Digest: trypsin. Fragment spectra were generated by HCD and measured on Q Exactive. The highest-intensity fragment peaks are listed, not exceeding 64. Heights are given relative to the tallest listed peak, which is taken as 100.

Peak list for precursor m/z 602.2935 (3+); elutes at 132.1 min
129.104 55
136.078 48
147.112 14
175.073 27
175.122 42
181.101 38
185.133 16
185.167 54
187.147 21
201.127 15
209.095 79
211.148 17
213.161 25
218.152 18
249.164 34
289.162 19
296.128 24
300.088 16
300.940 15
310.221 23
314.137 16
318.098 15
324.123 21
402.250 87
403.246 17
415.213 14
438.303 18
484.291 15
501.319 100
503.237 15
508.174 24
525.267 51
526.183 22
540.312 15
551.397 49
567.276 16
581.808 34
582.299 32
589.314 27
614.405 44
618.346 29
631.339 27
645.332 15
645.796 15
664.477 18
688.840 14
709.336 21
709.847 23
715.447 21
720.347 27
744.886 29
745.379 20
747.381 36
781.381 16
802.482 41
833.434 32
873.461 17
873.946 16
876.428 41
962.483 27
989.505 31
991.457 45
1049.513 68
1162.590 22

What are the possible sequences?
EPDSDVLSEIMHSFAK
Estimated confidence: 99%

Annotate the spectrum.
y1 147.112
y2 218.152
y5 589.314
y6 720.347
y7 833.434
y8 962.483
y9 1049.513
y9++ 525.267
y10 1162.590
y10++ 581.808
y11++ 631.339
y12++ 688.840
y1-H2O 129.104
y2-NH3 201.127
y14-NH3++ 781.381
b2-H2O 209.095
b3-H2O 324.123
b5-H2O 526.183
a3 314.137

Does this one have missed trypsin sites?
None.